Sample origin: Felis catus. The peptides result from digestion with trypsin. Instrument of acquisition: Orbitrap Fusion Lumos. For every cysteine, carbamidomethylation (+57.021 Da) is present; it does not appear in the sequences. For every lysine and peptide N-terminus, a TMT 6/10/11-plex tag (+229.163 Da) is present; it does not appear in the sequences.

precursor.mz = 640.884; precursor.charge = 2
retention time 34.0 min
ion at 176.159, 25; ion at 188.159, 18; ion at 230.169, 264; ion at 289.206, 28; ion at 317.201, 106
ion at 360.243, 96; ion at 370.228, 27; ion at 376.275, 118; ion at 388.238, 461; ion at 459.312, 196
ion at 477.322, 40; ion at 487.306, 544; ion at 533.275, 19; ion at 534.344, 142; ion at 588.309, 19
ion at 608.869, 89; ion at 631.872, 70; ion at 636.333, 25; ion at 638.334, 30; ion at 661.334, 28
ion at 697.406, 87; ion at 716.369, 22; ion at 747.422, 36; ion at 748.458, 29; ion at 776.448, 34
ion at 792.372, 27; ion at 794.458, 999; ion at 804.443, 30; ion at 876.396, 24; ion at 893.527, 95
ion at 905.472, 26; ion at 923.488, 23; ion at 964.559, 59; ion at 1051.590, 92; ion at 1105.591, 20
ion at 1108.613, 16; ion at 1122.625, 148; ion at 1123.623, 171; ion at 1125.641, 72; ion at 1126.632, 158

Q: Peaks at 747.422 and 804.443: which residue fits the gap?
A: The spacing comes out at 57.021. That corresponds to glycine (G), residue mass 57.021.

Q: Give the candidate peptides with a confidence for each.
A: SAVPYGTK (prob. 99%)

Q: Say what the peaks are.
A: tag ion = 230.169, a_1 = 289.206, b_1 = 317.201, a_2 = 360.243, b_2-H2O = 370.228, y_1 = 376.275, b_2 = 388.238, a_3 = 459.312, y_2 = 477.322, b_3 = 487.306, y_3 = 534.344, precursor-H2O^2 = 631.872, y_4 = 697.406, b_5 = 747.422, y_5-H2O = 776.448, y_5 = 794.458, b_6 = 804.443, y_6 = 893.527, y_7 = 964.559

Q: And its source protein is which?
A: Kynurenine 3-monooxygenase (KMO, A0ABI7WF44), residues 95 to 102.

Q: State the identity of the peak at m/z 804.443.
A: That's b_6 at m/z 804.443, in other words the first 6 residues (SAVPYG), charge 1+.

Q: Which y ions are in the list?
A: y1, y2, y3, y4, y5, y6 and y7.